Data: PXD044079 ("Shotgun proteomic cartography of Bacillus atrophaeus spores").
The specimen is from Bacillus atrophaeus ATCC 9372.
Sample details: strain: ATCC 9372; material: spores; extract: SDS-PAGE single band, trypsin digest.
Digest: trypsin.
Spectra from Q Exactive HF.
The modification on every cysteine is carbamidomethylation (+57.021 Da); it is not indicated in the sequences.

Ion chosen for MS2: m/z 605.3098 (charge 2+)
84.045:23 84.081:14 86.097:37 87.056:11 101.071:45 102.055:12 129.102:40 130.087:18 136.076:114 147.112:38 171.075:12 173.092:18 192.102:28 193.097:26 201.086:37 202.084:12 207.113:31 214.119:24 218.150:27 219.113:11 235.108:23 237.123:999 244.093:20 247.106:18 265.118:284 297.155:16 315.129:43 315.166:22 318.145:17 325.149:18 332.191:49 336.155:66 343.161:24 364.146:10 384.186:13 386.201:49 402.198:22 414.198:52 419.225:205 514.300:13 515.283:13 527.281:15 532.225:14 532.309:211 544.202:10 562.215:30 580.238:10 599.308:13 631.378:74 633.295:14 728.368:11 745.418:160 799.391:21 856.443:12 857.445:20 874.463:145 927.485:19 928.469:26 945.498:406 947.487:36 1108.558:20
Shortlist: {"TYAENVISNAK": "firm"}
Mods: none
Formula: C52H84N14O19
Monoisotopic mass: 1208.6037 Da
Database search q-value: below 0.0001
Species: Bacillus atrophaeus
Observed mass: 1208.605 Da
Ion assignments: imm. E-H2O = 84.045, imm. K-NH3 = 84.081, imm. L/I = 86.097, imm. N = 87.056, imm. E = 102.055, y1-H2O = 129.102, y1-NH3 = 130.087, imm. Y = 136.076, y1 = 147.112, internal AE-CO = 173.092, internal AE = 201.086, internal SN = 202.084, internal YA-CO = 207.113, internal NV = 214.119, y2 = 218.150, internal YA = 235.108, a2 = 237.123, internal EN = 244.093, b2-H2O = 247.106, b2 = 265.118, internal AEN = 315.129, y3-NH3 = 315.166, b3-H2O = 318.145, internal ENV-H2O = 325.149, y3 = 332.191, b3 = 336.155, internal ENV = 343.161, internal ISNA = 386.201, y4-NH3 = 402.198, internal AENV = 414.198, y4 = 419.225, y5-H2O = 514.300, y5-NH3 = 515.283, y5 = 532.309, b5-NH3 = 562.215, y6 = 631.378, y7 = 745.418, y8 = 874.463, y9-H2O = 927.485, y9-NH3 = 928.469, y9 = 945.498, y10 = 1108.558